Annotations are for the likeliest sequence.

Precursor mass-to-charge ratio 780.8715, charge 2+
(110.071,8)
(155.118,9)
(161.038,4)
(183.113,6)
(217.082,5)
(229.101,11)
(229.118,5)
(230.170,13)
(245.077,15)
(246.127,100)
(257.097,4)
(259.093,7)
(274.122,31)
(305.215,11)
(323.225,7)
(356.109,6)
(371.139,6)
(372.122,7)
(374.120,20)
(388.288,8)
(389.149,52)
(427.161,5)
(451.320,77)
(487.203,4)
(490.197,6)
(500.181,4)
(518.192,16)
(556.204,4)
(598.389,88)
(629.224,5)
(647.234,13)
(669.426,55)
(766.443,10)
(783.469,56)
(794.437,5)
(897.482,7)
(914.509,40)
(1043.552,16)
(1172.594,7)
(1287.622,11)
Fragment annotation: 246.13: a(2); 598.39: y(2); 451.32: y(1); 783.47: y(4); 669.43: y(3); 389.15: b(3); 914.51: y(5); 274.12: b(2); 374.12: int(DEE); 1043.55: y(6); 518.19: b(4); 245.08: int(DE); 647.23: b(5); 305.22: intact tag; 1287.62: y(8); 766.44: y(4)-NH3; 259.09: int(EE); 1172.59: y(7); 897.48: y(5)-NH3; 490.20: a(4); 356.11: int(DEE-H2O); 371.14: b(3)-H2O; 629.22: b(5)-H2O; 217.08: int(DE-CO); 229.12: int(LD); 487.20: int(LDEE); 500.18: b(4)-H2O
Peptide call: C[+57.0215]LDEEMNAFK[+304.2071]
Match probability: 99%
Mods: carbamidomethylation on C1 and a TMTpro tag on K10; Theoretical neutral mass: 1559.7285 Da; Mass error: -0.0 ppm; Matched intensity: 88%; Cleavages seen: 8 of 9; Measured neutral mass: 1559.728 Da

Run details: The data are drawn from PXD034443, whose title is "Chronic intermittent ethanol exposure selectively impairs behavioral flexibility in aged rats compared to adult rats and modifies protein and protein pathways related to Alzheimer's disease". The sample derives from Rattus norvegicus. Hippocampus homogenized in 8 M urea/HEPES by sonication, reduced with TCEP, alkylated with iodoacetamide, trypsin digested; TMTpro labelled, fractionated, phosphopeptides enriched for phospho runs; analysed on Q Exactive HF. Recorded for this sample: material: hippocampus; time: young adult (8 weeks old at start); tmt mix: ethanol gavage and water gavage rats; fraction: 10. Proteins were cut into peptides with trypsin. The spectra were recorded on Q Exactive HF.